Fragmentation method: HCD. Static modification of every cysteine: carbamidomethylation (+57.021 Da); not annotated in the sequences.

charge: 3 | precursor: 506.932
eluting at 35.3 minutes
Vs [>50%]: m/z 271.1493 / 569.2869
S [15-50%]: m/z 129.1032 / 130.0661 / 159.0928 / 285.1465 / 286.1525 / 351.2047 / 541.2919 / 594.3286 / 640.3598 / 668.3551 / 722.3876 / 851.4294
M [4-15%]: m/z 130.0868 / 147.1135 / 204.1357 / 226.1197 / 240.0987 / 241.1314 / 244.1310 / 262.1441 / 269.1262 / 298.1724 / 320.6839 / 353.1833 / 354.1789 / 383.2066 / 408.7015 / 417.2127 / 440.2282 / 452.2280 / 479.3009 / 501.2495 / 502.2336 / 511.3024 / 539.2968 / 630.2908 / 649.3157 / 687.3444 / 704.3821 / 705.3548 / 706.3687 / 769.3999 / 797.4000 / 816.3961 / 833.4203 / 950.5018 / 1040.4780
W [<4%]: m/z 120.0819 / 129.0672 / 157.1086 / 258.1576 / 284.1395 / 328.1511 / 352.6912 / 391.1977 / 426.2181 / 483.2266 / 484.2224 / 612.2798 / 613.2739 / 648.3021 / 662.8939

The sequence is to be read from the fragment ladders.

A precursor at m/z 506.932 with charge 3+ means a neutral mass of 1517.774 Da.

y ladder, read from the C-terminal end, beginning with water plus a proton (19.018):
y1 147.1135: +128.0957 = K
y2 204.1357: +57.0222 = G
y3 351.2047: +147.0690 = F
y4 479.3009: +128.0962 = K
y5 594.3286: +115.0277 = D
y6 722.3876: +128.0590 = Q
y7 851.4294: +129.0418 = E
y8 950.5018: +99.0724 = V
Intact peptide (MH+) less the final y ion: 568.28 = a gap, left open

b series, read from the N-terminus, beginning at a proton (1.007):
b2 286.1525: +285.1452 = a gap (could be E + R, or V + W, in either order)
b3 383.2066: +97.0541 = P
b4 569.2869: +186.0803 = W
b5 668.3551: +99.0682 = V
b6 797.4000: +129.0449 = E
b8 1040.4780: +243.0780 = a gap (could be D + Q, or E + N, in either order)

Result: (285.1452 Da)PWVEQDKFGK, incomplete where a mass is shown.

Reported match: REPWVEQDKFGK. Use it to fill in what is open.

285.1452 = RE (calculated 285.144)
The whole peptide comes to 1517.763 Da, against 1517.774 measured.

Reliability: very high
Ions assigned: 120.0819 [immonium F], 129.1032 [y1-H2O], 130.0868 [y1-NH3], 147.1135 [y1], 159.0928 [immonium W], 204.1357 [y2], 244.1310 [int(DK)], 258.1576 [a2], 269.1262 [b2-NH3], 284.1395 [int(PW)], 285.1465 [b4^2], 286.1525 [b2], 351.2047 [y3], 352.6912 [y6-H2O^2], 353.1833 [y6-NH3^2], 383.2066 [b3], 391.1977 [int(DKF)], 417.2127 [y7-H2O^2], 426.2181 [y7^2], 479.3009 [y4], 541.2919 [a4], 569.2869 [b4], 594.3286 [y5], 640.3598 [a5], 668.3551 [b5], 704.3821 [y6-H2O], 705.3548 [y6-NH3], 722.3876 [y6], 769.3999 [a6], 797.4000 [b6], 833.4203 [y7-H2O], 851.4294 [y7], 950.5018 [y8], 1040.4780 [b8]